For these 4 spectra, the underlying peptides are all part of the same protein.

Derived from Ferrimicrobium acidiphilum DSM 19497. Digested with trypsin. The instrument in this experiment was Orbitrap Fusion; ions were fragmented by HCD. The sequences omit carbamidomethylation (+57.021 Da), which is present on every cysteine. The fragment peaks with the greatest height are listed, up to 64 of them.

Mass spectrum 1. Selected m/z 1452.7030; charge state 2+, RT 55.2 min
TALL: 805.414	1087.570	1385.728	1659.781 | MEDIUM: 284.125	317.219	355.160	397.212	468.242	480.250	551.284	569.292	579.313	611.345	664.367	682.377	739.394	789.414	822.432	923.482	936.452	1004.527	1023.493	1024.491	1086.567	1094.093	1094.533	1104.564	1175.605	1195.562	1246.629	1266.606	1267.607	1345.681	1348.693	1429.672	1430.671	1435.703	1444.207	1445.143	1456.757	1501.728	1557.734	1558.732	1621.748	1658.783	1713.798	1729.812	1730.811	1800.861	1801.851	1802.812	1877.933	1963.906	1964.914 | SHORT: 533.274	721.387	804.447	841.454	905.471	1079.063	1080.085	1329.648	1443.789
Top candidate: APADITIGTTYAATGAYATASMPEFDGLK
Match confidence: 99%
Assignments: PAD internal = 284.13, y3 = 317.22, b4 = 355.16, PADI internal = 397.21, b5 = 468.24, b6-18 = 551.28, b6 = 569.29, y5 = 579.31, PADITI internal = 611.35, b7-18 = 664.37, b7 = 682.38, b8-18 = 721.39, b8 = 739.39, y7 = 805.41, b9-18 = 822.43, b10-18 = 923.48, y8 = 936.45, y9 = 1023.49, y9 13C = 1024.49, b11-18 = 1086.57, y10 = 1094.53, b11 = 1104.56, b12 = 1175.61, y11 = 1195.56, b13 = 1246.63, y12 = 1266.61, y12 13C = 1267.61, b14-18 = 1329.65, y13 = 1429.67, y13 13C = 1430.67, p-17(2+) = 1444.21, y15 = 1557.73, y15 13C = 1558.73, y16 = 1658.78, y16 13C = 1659.78, y17 = 1729.81, y17 13C = 1730.81, y18 = 1800.86, y18 13C = 1801.85, y19 = 1963.91

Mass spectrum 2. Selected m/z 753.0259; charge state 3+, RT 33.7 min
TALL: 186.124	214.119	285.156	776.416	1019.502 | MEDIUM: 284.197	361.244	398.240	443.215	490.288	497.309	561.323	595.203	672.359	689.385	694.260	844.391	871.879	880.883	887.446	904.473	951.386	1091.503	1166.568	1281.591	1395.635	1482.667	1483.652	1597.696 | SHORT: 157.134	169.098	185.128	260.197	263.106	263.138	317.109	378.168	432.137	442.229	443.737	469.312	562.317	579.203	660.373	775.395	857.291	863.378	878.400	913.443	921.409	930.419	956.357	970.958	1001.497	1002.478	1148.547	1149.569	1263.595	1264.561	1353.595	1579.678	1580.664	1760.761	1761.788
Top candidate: NVAIVYDSNDFDQSQAETLK
Match confidence: 99%
Assignments: AI-28 internal = 157.13, AI internal = 185.13, a2 = 186.12, b2 = 214.12, y2 = 260.20, VY internal = 263.14, VAI internal = 284.20, b3 = 285.16, DSN internal = 317.11, y3 = 361.24, VYD internal = 378.17, b4 = 398.24, DSND internal = 432.14, y8-18(2+) = 443.74, a5 = 469.31, y4 = 490.29, b5 = 497.31, y5 = 561.32, b6 = 660.37, y6-17 = 672.36, y6 = 689.39, b7 = 775.40, y7 = 776.42, y15-18(2+) = 871.88, y15(2+) = 880.88, y8-17 = 887.45, y8 = 904.47, y16-18(2+) = 921.41, y16(2+) = 930.42, y9-18 = 1001.50, y9-17 = 1002.48, y9 = 1019.50, b10 = 1091.50, y10 = 1166.57, y11-18 = 1263.60, y11-17 = 1264.56, y11 = 1281.59, b12 = 1353.60, y12 = 1395.64, y13 = 1482.67, y14-18 = 1579.68, y14-17 = 1580.66, y14 = 1597.70, y15 = 1760.76

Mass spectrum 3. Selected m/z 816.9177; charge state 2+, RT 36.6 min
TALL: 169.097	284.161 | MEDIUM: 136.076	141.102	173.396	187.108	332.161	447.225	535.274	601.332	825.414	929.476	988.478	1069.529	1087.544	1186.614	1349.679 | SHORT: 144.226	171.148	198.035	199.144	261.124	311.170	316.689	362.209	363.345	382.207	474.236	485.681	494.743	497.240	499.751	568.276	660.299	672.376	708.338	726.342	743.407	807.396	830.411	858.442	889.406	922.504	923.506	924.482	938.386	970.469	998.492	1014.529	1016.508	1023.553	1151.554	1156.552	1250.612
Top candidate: VVYPAAAADASAVYPAP
Match confidence: 99%
Assignments: imm Y = 136.08, y2-18 = 169.10, a2 = 171.15, y2 = 187.11, b2 = 199.14, YP internal = 261.12, y3 = 284.16, PAAA internal = 311.17, YPA internal = 332.16, b3 = 362.21, PAAAA internal = 382.21, y4 = 447.23, PAAAAD internal = 497.24, b6 = 601.33, b7 = 672.38, b8 = 743.41, b9 = 858.44, b10 = 929.48, b11-18 = 998.49, b11 = 1016.51, b12-18 = 1069.53, b12 = 1087.54, b13 = 1186.61, b14 = 1349.68

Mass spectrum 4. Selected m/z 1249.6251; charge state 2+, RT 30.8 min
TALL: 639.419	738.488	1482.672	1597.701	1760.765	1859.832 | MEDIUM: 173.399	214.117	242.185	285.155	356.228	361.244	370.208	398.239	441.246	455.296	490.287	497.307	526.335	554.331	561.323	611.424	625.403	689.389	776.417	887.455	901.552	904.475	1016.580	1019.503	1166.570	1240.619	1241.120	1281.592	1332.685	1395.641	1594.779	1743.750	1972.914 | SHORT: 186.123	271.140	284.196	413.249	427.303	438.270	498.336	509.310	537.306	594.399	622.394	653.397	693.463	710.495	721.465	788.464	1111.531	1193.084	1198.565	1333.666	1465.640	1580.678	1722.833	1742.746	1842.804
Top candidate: IKNVAIVYDSNDFDQSQAETLK
Match confidence: 99%
Assignments: NV-28 internal = 186.12, NV internal = 214.12, b2 = 242.19, VAI internal = 284.20, NVA internal = 285.16, b3 = 356.23, y3 = 361.24, NVAI internal = 398.24, KNVA internal = 413.25, a4 = 427.30, b4-17 = 438.27, b4 = 455.30, y4 = 490.29, b5-17 = 509.31, b5 = 526.34, y5 = 561.32, a6 = 611.42, b6-17 = 622.39, b6 = 639.42, y6 = 689.39, a7 = 710.50, b7-17 = 721.47, b7 = 738.49, y7 = 776.42, y8-17 = 887.46, b8 = 901.55, y8 = 904.48, b9 = 1016.58, y9 = 1019.50, y10 = 1166.57, y21(2+) = 1193.08, p-18(2+) = 1240.62, p-17(2+) = 1241.12, y11 = 1281.59, b12 = 1332.69, y12 = 1395.64, y13-17 = 1465.64, y13 = 1482.67, y14-17 = 1580.68, b14 = 1594.78, y14 = 1597.70, b15 = 1722.83, y15-18 = 1742.75, y15-17 = 1743.75, y15 = 1760.77, y16-17 = 1842.80, y16 = 1859.83, y17 = 1972.91

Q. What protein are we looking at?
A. Leucine-specific-binding protein (livK, A0A0D8FQH3).

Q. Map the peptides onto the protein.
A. APADITIGTTYAATGAYATASMPEFDGLK (39-67), IKNVAIVYDSNDFDQSQAETLK (185-206), NVAIVYDSNDFDQSQAETLK (187-206), VVYPAAAADASAVYPAP (405-421).

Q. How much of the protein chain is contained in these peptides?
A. 68 out of 421 residues (16%).